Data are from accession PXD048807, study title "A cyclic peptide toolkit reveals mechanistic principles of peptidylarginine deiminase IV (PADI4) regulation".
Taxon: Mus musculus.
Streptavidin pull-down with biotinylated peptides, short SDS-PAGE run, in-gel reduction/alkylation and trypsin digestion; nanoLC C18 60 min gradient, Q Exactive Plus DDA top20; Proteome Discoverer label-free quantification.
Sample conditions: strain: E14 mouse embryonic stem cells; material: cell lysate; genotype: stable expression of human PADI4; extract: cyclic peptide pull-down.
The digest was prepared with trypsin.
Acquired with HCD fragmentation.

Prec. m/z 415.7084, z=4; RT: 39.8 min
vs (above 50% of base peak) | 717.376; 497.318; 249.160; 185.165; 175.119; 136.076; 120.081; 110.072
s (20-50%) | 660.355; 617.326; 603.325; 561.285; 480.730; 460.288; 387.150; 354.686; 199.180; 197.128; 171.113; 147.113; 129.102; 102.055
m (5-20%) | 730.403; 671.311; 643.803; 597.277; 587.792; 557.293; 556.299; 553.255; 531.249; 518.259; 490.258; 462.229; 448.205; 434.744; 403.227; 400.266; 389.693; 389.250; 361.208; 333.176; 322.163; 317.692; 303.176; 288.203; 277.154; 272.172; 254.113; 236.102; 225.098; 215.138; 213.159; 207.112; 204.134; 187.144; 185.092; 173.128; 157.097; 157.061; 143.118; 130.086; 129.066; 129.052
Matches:
* YLPSSDEFSHPPKR (confidence 0.99)
Mods: none
Chemical formula: C75H110N20O23
Monoisotopic mass: 1658.8053 Da
From protein: Gem (Nuclear organelle) associated protein 4 (Gemin4, Q6P6L6)
Protein's organism: Mus musculus
Precursor neutral mass: 1658.804 Da
Stretches of unproven order: Y1-L2, S4-D6, P12-K13
Identified fragments: Imm-E 102.06, Imm-H 110.07, Imm-F 120.08, Imm-Y 136.08, y1 175.12, y4++ 249.16, b2 277.15, y5++ 317.69, y8+++ 333.18, y6++ 361.21, internal PSSD 387.15, y3 400.27, y7++ 434.74, y8-H2O++ 490.26, y4 497.32, y11++ 643.80